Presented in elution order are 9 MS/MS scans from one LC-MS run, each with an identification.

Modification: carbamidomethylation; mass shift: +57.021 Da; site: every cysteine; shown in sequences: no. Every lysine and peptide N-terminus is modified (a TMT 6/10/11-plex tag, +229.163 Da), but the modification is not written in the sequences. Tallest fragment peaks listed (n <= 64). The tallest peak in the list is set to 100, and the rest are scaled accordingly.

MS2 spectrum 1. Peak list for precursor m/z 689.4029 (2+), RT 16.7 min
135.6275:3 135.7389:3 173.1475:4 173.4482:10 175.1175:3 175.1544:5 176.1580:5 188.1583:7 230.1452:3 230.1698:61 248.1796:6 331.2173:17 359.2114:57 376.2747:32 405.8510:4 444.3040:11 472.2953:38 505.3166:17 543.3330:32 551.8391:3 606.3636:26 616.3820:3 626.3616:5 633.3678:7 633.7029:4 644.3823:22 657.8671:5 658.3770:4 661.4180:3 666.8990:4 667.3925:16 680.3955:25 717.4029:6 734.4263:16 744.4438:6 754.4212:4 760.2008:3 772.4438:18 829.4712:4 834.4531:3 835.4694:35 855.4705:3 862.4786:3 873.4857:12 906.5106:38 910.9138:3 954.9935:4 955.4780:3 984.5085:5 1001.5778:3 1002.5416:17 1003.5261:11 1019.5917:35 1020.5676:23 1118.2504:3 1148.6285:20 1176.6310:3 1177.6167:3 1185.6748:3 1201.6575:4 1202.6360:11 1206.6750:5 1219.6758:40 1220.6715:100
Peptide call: ELATQTEK (confident, 99%)
PTMs: only the fixed ones | Formula: C54[13C]8H106N12[15N]2O20 | Matched intensity: 59% | Backbone bonds with an ion: 7 of 7
Fragment annotation: 230.1698: cleaved tag | 359.2114: b1 | 906.5106: y6 | 472.2953: b2 | 1019.5917: y7 | 835.4694: y5 | 543.3330: b3 | 376.2747: y1 | 606.3636: y3 | 680.3955: parent-H2O++ | 644.3823: b4 | 772.4438: b5 | 505.3166: y2 | 331.2173: a1 | 734.4263: y4 | 873.4857: b6 | 444.3040: a2 | 717.4029: y4-NH3 | 744.4438: a5 | 984.5085: b7-H2O | 754.4212: b5-H2O | 1001.5778: y7-H2O | 855.4705: b6-H2O | 616.3820: a4

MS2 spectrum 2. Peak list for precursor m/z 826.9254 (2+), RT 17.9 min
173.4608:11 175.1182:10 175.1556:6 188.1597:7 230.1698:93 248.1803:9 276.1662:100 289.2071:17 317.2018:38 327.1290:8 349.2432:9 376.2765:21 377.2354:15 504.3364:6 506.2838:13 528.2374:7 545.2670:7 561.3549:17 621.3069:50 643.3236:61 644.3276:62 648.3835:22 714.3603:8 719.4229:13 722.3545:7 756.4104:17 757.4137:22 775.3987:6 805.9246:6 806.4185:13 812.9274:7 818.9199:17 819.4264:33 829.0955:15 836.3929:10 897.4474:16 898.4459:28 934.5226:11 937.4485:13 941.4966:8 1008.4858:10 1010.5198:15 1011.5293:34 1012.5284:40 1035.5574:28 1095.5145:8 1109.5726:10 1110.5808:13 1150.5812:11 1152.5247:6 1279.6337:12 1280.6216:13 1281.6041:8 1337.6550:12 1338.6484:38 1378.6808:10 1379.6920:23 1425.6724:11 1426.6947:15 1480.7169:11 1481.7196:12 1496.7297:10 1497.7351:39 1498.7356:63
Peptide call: SPNDLPSPAPGDTR (fairly confident, 90%)
PTMs: only the fixed ones | Formula: C67[13C]4H114N19[15N]O25 | Matched intensity: 30% | Backbone bonds with an ion: 6 of 13
Fragment annotation: 276.1662: y2 | 230.1698: cleaved tag | 643.3236: b4 | 317.2018: b1 | 289.2071: a1 | 756.4104: b5 | 897.4474: y9 | 1010.5198: y10 | 175.1182: y1 | 327.1290: int PND | 528.2374: y5-NH3 | 545.2670: y5

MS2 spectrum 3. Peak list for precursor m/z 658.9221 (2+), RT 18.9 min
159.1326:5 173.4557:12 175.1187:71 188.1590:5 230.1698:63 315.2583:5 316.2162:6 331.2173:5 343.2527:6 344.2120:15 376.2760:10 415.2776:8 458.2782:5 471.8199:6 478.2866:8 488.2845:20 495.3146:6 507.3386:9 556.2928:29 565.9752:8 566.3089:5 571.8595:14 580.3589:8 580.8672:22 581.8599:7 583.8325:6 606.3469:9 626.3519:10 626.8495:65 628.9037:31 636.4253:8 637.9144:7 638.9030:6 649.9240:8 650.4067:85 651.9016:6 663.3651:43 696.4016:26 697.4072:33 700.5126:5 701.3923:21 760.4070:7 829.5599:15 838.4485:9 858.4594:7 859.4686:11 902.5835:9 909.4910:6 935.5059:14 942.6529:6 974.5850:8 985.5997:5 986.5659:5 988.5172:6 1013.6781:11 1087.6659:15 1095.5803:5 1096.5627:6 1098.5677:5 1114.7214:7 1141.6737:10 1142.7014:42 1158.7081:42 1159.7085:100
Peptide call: LKELAER (fairly confident, 85%)
PTMs: only the fixed ones | Formula: C53[13C]8H107N13[15N]2O16 | Matched intensity: 35% | Backbone bonds with an ion: 6 of 6
Fragment annotation: 650.4067: parent-NH3++ | 175.1187: y1 | 230.1698: cleaved tag | 1142.7014: b6 | 488.2845: y4 | 829.5599: b3 | 571.8595: b6++ | 1013.6781: b5 | 507.3386: b5++ | 974.5850: y6 | 649.9240: parent-H2O++ | 1114.7214: a6 | 942.6529: b4 | 343.2527: b1 | 471.8199: b4++ | 315.2583: a1 | 700.5126: b2

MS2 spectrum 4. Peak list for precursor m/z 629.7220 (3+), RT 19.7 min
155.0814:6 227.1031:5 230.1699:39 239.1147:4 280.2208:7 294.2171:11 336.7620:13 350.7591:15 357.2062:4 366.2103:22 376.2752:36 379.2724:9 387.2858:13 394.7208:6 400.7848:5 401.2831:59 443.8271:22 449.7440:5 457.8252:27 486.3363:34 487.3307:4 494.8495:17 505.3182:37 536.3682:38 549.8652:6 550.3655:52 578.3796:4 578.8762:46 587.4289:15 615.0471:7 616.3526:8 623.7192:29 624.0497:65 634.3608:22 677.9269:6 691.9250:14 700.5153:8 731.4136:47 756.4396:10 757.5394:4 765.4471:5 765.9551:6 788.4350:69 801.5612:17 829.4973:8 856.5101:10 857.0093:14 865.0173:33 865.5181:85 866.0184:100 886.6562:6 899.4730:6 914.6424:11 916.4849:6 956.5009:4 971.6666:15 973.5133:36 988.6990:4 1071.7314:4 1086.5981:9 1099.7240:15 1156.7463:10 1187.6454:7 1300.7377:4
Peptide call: KITIGQGPEEK (confident, 99%)
PTMs: only the fixed ones | Formula: C76[13C]12H150N17[15N]3O24 | Matched intensity: 66% | Backbone bonds with an ion: 10 of 10
Fragment annotation: 788.4350: y5 | 624.0497: parent-NH3+++ | 401.2831: b3++ | 550.3655: b6++ | 731.4136: y4 | 578.8762: b7++ | 230.1699: cleaved tag | 505.3182: y2 | 973.5133: y7 | 376.2752: y1 | 486.3363: b5++ | 623.7192: parent-H2O+++ | 457.8252: b4++ | 634.3608: y3 | 366.2103: y4++ | 801.5612: b3 | 587.4289: b1 | 1099.7240: b6 | 350.7591: b2++ | 971.6666: b5 | 691.9250: b9++ | 914.6424: b4 | 294.2171: b1++ | 756.4396: b10++ | 1156.7463: b7 | 1086.5981: y8 | 616.3526: y3-H2O | 700.5153: b2 | 1187.6454: y9 | 394.7208: y5++ | 899.4730: y6-NH3 | 916.4849: y6 | 155.0814: int GP | 227.1031: int PE | 449.7440: y6-H2O++ | 1071.7314: a6 | 1300.7377: y10 | 357.2062: y4-H2O++

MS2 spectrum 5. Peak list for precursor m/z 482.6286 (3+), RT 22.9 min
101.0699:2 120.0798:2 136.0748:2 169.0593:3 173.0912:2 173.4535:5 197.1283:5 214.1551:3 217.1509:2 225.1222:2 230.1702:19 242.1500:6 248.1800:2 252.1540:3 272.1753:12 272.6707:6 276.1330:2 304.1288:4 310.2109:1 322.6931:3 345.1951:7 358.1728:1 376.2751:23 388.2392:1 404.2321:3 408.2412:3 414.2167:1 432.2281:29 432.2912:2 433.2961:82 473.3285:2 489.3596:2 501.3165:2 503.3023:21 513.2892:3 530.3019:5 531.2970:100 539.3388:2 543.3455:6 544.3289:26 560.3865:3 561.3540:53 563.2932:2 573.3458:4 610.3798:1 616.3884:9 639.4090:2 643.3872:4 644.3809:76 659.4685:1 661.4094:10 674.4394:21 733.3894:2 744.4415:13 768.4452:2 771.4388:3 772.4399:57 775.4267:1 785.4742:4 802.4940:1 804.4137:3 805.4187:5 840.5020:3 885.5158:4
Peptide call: DSVLQIQGK (confident, 99%)
PTMs: only the fixed ones | Formula: C58[13C]8H114N14[15N]2O19 | Matched intensity: 83% | Backbone bonds with an ion: 8 of 8
Fragment annotation: 531.2970: b3 | 433.2961: y2 | 644.3809: b4 | 772.4399: b5 | 561.3540: y3 | 432.2281: b2 | 544.3289: y3-NH3 | 376.2751: y1 | 503.3023: a3 | 674.4394: y4 | 230.1702: cleaved tag | 744.4415: a5 | 616.3884: a4 | 345.1951: b1 | 242.1500: int LQ | 272.6707: y3-NH3++ | 543.3455: y3-H2O | 785.4742: y5-NH3 | 885.5158: b6 | 214.1551: int LQ-CO | 513.2892: b3-H2O | 404.2321: a2 | 217.1509: y2++ | 101.0699: immonium Q | 414.2167: b2-H2O | 802.4940: y5

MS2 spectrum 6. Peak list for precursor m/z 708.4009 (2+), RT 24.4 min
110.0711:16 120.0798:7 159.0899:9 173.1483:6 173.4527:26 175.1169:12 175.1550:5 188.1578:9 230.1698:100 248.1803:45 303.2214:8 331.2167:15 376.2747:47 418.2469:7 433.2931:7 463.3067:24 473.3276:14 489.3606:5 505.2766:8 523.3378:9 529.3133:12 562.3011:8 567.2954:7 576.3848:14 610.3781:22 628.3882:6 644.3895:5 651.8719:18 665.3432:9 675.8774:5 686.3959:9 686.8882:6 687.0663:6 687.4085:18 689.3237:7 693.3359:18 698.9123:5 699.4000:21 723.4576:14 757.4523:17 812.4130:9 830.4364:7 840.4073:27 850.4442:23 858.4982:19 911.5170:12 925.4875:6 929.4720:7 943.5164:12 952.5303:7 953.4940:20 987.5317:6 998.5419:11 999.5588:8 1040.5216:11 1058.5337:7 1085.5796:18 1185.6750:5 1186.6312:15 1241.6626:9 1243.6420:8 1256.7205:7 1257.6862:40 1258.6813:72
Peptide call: TSSGMFLSK (confident, 99%)
PTMs: only the fixed ones | Formula: C57[13C]8H108N12[15N]2O18S | Matched intensity: 42% | Backbone bonds with an ion: 8 of 8
Fragment annotation: 230.1698: cleaved tag | 376.2747: y1 | 840.4073: b6 | 463.3067: y2 | 699.4000: parent-H2O++ | 953.4940: b7 | 693.3359: b5 | 1085.5796: y8 | 331.2167: b1 | 723.4576: y4 | 576.3848: y3 | 911.5170: y6 | 998.5419: y7 | 1040.5216: b8 | 812.4130: a6 | 665.3432: a5 | 505.2766: b3 | 303.2214: a1 | 562.3011: b4 | 418.2469: b2 | 120.0798: immonium F

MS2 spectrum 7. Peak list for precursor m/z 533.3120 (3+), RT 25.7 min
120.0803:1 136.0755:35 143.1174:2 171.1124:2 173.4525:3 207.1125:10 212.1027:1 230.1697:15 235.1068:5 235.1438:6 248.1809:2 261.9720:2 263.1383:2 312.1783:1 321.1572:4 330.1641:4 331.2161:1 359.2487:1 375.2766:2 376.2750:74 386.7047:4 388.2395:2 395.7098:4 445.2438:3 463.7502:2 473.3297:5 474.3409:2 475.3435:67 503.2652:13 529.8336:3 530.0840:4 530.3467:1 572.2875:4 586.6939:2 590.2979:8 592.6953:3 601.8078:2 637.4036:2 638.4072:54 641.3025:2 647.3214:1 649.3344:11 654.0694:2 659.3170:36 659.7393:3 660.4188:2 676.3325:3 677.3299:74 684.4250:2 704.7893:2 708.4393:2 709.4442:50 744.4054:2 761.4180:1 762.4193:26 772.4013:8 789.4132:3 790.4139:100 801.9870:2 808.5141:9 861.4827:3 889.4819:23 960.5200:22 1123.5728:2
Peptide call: TGDSSLVAYVK (confident, 99%)
PTMs: only the fixed ones | Formula: C66[13C]8H122N14[15N]2O22 | Matched intensity: 89% | Backbone bonds with an ion: 10 of 10
Fragment annotation: 790.4139: b6 | 677.3299: b5 | 376.2750: y1 | 475.3435: y2 | 638.4072: y3 | 709.4442: y4 | 659.3170: b5-H2O | 136.0755: immonium Y | 762.4193: a6 | 889.4819: b7 | 960.5200: b8 | 230.1697: cleaved tag | 503.2652: b3 | 649.3344: a5 | 207.1125: int AY-CO | 808.5141: y5 | 772.4013: b6-H2O | 590.2979: b4 | 235.1438: int YV-CO | 235.1068: int AY | 572.2875: b4-H2O | 861.4827: a7 | 143.1174: int VA-CO | 171.1124: int VA | 263.1383: int YV | 1123.5728: b9 | 388.2395: b2 | 331.2161: b1 | 359.2487: y1-NH3

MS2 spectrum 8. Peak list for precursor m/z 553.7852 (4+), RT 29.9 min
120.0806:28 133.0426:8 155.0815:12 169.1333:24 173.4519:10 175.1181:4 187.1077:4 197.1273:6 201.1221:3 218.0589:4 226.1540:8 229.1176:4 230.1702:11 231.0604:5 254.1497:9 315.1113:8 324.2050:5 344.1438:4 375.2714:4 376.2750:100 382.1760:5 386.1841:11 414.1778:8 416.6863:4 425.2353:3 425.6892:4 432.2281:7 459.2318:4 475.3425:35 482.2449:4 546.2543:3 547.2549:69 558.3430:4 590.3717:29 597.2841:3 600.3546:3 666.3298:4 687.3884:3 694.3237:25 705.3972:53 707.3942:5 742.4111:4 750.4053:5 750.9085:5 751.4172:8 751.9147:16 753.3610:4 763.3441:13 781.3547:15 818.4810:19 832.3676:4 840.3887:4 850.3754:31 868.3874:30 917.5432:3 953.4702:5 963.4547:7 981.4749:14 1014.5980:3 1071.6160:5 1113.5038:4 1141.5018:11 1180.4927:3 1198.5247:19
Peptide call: SDDFSSLCGPVIDDVK (confident, 99%)
PTMs: only the fixed ones | Formula: C90[13C]8H156N20[15N]2O33S | Matched intensity: 83% | Backbone bonds with an ion: 14 of 15
Fragment annotation: 376.2750: y1 | 547.2549: b3 | 705.3972: y4 | 475.3425: y2 | 850.3754: b6-H2O | 868.3874: b6 | 590.3717: y3 | 120.0806: immonium F | 694.3237: b4 | 169.1333: int PV-CO | 1198.5247: b9 | 818.4810: y5 | 781.3547: b5 | 981.4749: b7 | 763.3441: b5-H2O | 155.0815: int GP | 230.1702: cleaved tag | 1141.5018: b8 | 254.1497: int GPV | 133.0426: immonium C(cam) | 315.1113: int CGP | 414.1778: int CGPV | 432.2281: b2 | 963.4547: b7-H2O | 197.1273: int PV | 1071.6160: y8 | 231.0604: int DD | 953.4702: a7 | 229.1176: int ID | 840.3887: a6 | 218.0589: int CG | 344.1438: int IDD | 666.3298: a4 | 1113.5038: a8 | 753.3610: a5 | 917.5432: y6 | 425.2353: int PVID | 687.3884: y4-H2O | 201.1221: int SL | 1014.5980: y7

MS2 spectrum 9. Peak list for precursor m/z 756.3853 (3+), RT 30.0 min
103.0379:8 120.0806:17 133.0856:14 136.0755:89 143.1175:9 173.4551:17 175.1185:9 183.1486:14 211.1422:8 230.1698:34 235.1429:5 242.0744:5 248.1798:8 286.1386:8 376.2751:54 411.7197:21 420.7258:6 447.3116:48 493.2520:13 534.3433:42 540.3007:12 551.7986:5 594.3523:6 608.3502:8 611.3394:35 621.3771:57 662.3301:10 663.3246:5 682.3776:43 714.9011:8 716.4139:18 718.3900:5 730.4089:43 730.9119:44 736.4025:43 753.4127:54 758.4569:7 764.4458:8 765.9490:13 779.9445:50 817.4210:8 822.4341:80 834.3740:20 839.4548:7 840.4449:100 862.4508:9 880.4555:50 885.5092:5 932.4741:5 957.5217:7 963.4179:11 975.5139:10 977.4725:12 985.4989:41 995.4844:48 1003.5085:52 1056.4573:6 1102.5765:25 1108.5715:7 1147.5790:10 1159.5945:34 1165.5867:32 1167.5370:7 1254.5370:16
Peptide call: FYAAASYVGLDGSDSSAK (fairly confident, 90%)
PTMs: only the fixed ones | Formula: C96[13C]8H157N21[15N]2O33 | Matched intensity: 70% | Backbone bonds with an ion: 15 of 17
Fragment annotation: 840.4449: b6 | 136.0755: immonium Y | 822.4341: b6-H2O | 621.3771: y4 | 753.4127: b5 | 376.2751: y1 | 1003.5085: b7 | 880.4555: y7 | 447.3116: y2 | 995.4844: y8 | 736.4025: y5 | 682.3776: b4 | 534.3433: y3 | 985.4989: b7-H2O | 611.3394: b3 | 1159.5945: b9 | 230.1698: cleaved tag | 1165.5867: y10 | 1102.5765: b8 | 120.0806: immonium F | 540.3007: b2 | 977.4725: y8-H2O | 1147.5790: y10-H2O | 975.5139: a7 | 862.4508: y7-H2O | 286.1386: int GLD | 1108.5715: y9 | 718.3900: y5-H2O

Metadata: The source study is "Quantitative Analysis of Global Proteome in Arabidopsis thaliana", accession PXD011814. The sample was obtained from Arabidopsis thaliana. Liquid nitrogen grinding, urea lysis, TCA precipitation, trypsin digestion, TMT 6-plex labelling, high pH RP-HPLC into 18 fractions, nanoLC-MS/MS on Q Exactive with EASY-nLC 1000. The sample was digested using trypsin. Mass spectrometer Q Exactive, fragmentation HCD.